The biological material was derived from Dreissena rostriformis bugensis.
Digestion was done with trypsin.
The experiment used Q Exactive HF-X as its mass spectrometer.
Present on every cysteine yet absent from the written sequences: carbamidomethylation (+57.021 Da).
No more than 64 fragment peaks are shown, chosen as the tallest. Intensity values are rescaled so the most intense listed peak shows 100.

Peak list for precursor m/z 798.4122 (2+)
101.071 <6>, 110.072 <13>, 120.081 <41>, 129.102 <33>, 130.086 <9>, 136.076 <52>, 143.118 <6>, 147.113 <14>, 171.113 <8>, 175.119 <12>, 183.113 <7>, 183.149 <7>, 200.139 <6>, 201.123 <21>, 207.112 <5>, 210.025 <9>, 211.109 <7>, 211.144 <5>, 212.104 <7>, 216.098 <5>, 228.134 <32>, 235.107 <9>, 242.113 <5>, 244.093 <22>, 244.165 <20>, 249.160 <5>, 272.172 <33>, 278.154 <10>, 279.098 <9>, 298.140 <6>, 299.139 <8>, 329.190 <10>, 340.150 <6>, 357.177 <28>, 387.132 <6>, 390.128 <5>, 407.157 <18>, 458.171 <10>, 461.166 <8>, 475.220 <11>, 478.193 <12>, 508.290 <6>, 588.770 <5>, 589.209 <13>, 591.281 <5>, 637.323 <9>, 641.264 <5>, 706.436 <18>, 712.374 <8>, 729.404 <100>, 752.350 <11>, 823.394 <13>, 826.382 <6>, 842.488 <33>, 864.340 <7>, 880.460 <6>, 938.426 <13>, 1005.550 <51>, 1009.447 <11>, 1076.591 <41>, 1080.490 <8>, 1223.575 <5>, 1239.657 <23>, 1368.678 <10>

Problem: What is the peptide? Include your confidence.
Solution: INEYAYLPFGVGPR
Confidence in the match: almost certain

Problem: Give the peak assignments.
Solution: 120.081 (imm(F)); 136.076 (imm(Y)); 175.119 (y1); 183.149 (internal-LP-CO); 200.139 (a2); 207.112 (internal-YA-CO); 211.109 (b2-NH3); 211.144 (internal-LP); 216.098 (internal-NE-CO); 228.134 (b2); 235.107 (internal-YA); 244.093 (internal-NE); 272.172 (y2); 329.190 (y3); 340.150 (b3-NH3); 357.177 (b3); 407.157 (internal-NEY); 478.193 (internal-NEYA); 591.281 (b5); 712.374 (y7-NH3); 729.404 (y7); 842.488 (y8); 1005.550 (y9); 1076.591 (y10); 1239.657 (y11)

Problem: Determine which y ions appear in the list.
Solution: y1, y2, y3, y7, y8, y9, y10 and y11.

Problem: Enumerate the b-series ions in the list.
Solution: b2, b3 and b5.

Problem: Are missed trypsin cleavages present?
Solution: No missed sites.